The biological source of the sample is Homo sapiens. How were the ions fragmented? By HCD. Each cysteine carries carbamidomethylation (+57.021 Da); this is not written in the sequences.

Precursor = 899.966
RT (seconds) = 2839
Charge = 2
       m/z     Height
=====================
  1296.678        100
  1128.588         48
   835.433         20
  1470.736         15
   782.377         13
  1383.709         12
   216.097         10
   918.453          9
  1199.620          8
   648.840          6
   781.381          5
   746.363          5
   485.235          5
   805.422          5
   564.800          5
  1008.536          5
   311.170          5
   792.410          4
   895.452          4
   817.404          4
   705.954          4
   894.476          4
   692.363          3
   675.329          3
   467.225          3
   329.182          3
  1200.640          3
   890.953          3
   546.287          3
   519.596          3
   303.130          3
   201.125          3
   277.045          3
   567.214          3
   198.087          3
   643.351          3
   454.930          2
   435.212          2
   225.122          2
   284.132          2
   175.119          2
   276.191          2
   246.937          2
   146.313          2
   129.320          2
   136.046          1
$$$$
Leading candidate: LSQSSPAPLTAAEEELR
Confidence: secure
PTMs: none
Molecular formula: C76H127N21O29
Calculated mass: 1797.9109 Da
Matched intensity: 72%
Backbone bonds with an ion: 12 of 16
From protein: Twinfilin-1 (TWF1, Q12792)
Species: Homo sapiens
Fragment assignments: 175.119 = y1, 198.087 = internal SQ-H2O, 201.125 = b2, 216.097 = internal SQ, 303.130 = internal SQS, 311.170 = b3-H2O, 329.182 = b3, 485.235 = b5-H2O, 546.287 = y4, 564.800 = y10²⁺, 648.840 = y12²⁺, 675.329 = y5, 692.363 = y13²⁺, 746.363 = y6, 817.404 = y7, 890.953 = precursor-H2O²⁺, 918.453 = y8, 1128.588 = y10, 1199.620 = y11, 1296.678 = y12, 1383.709 = y13, 1470.736 = y14